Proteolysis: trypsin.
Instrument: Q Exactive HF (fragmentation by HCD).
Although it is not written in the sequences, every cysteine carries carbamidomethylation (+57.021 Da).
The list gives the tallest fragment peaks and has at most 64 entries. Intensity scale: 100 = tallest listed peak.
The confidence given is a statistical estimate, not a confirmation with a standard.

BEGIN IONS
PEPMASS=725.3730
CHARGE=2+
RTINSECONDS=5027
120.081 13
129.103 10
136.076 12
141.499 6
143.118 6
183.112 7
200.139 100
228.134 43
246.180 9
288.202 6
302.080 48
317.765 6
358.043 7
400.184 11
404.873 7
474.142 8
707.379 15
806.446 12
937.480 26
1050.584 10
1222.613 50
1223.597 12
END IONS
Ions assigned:
ion	m/z
y2 +VK	246.180
y6	707.379
y7 +V	806.446
y8 +M	937.480
y9 +I	1050.584
y11 +GD	1222.613
b2 +NI	228.134
b4 +GD	400.184
y1-18	129.103
a2	200.139
Assignment: NIGDIMVSMDKVK (0.99)
Molecular formula: C61H108N16O20S2 | Theoretical neutral mass: 1448.7367 Da | Cleavages seen: 6 of 12 | From protein: Endoribonuclease YbeY (ybeY, A0A3Q8CKC5) | Residues: 93-105 | Protein's organism: Liquorilactobacillus hordei | Precursor neutral mass: 1448.731 Da | Residues whose order the peaks leave open: N1-I2, G3-D4, S8-K11, V12-K13